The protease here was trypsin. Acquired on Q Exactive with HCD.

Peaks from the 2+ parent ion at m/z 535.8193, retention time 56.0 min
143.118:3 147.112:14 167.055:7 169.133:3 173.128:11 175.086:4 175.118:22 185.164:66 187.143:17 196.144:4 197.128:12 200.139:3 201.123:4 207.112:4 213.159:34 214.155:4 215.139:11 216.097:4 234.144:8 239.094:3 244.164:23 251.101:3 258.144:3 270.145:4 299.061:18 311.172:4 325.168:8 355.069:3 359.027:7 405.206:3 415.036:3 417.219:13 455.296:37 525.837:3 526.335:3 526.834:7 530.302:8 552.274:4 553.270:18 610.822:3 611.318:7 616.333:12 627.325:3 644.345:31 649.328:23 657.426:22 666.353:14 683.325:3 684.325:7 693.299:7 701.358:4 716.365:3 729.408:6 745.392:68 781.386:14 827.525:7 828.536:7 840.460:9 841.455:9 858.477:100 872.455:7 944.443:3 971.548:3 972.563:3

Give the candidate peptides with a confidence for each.
  VILTNIQNR [almost certain]

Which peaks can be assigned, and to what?
175.118 (y1+), 185.164 (a2+), 187.143 (internal LT-CO), 197.128 (internal LT-H2O), 213.159 (b2+), 215.139 (internal LT), 216.097 (internal TN), 417.219 (y3+), 530.302 (y4+), 627.325 (y5-NH3+), 644.345 (y5+), 745.392 (y6+), 840.460 (y7-H2O+), 841.455 (y7-NH3+), 858.477 (y7+)

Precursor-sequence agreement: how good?
With a calculated m/z of 535.8195, the error comes to -0.3 ppm.